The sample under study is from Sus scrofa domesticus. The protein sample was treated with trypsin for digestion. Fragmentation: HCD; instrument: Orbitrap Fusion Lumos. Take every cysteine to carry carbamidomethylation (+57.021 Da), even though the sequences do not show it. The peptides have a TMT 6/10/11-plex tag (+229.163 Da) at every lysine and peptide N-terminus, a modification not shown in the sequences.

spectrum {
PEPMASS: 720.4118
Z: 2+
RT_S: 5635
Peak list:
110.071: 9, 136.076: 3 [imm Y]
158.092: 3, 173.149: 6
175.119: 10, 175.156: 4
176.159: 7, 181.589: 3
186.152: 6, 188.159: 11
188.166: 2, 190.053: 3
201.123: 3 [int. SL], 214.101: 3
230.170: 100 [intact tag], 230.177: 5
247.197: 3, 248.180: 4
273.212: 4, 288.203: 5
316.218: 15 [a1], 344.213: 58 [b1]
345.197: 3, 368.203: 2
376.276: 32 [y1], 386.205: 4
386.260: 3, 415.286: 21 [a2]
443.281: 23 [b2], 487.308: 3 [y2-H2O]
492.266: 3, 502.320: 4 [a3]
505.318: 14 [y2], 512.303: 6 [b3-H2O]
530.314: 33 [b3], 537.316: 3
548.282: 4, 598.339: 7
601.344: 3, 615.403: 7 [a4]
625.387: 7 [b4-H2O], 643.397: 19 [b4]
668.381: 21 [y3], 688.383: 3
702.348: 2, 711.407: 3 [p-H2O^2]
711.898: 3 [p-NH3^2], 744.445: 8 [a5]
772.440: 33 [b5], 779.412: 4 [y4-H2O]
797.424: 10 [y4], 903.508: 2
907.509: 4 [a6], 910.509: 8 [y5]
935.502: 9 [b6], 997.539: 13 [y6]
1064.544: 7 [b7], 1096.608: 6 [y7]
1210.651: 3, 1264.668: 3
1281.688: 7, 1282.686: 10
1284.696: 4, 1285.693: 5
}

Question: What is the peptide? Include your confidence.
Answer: NVSLEYEK, 99%